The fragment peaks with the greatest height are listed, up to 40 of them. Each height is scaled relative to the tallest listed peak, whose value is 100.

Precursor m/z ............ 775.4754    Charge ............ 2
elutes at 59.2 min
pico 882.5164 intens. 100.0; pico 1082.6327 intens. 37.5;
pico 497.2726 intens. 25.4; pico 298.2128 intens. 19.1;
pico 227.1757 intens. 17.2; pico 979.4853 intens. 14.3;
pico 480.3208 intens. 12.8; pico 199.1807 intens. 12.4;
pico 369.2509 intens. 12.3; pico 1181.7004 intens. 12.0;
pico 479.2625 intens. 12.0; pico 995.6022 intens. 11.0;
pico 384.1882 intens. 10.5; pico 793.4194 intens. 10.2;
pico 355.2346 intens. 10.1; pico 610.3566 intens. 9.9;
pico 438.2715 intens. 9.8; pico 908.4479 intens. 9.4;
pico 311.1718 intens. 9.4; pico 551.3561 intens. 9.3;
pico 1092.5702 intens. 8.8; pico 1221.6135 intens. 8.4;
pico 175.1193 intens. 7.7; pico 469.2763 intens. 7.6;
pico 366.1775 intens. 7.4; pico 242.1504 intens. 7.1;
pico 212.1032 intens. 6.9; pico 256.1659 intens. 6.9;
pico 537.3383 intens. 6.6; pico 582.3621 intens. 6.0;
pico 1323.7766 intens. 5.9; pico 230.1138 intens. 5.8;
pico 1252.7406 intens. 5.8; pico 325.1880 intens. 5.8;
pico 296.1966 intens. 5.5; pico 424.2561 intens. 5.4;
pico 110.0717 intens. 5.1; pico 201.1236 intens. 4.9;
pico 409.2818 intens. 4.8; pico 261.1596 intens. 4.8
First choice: LLAAVSIPVQVGGGIR 90%
Modifications: none
Precursor mass error: +0.7 ppm
Explained intensity: 61%
Cleavages seen: 7 of 15
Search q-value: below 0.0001
Protein match: 1-(5-phosphoribosyl)-5-[(5-phosphoribosylamino)methylideneamino] imidazole-4-carboxamide isomerase 1 (hisA1, Q7N6I4)
Protein positions: 68-83
Taxon: Photorhabdus laumondii
Measured neutral mass: 1548.936 Da
Order not fixed by the main ion series: P8-I15
Peak labels: 882.52 -> y9, 1082.63 -> y11, 298.21 -> b3, 227.18 -> b2, 199.18 -> a2, 369.25 -> b4, 1181.70 -> y12, 995.60 -> y10, 355.23 -> int. LAAV, 438.27 -> int. IPVQ, 175.12 -> y1, 242.15 -> int. AAV, 256.17 -> int. LAA, 537.34 -> b6-H2O, 1323.78 -> y14, 1252.74 -> y13, 325.19 -> int. PVQ, 424.26 -> int. PVQV, 201.12 -> int. SI

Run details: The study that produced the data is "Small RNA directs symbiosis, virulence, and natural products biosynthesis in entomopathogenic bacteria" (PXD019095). Organism: Photorhabdus laumondii. Enzymatic digestion was performed using trypsin. Instrument for these spectra: Q Exactive.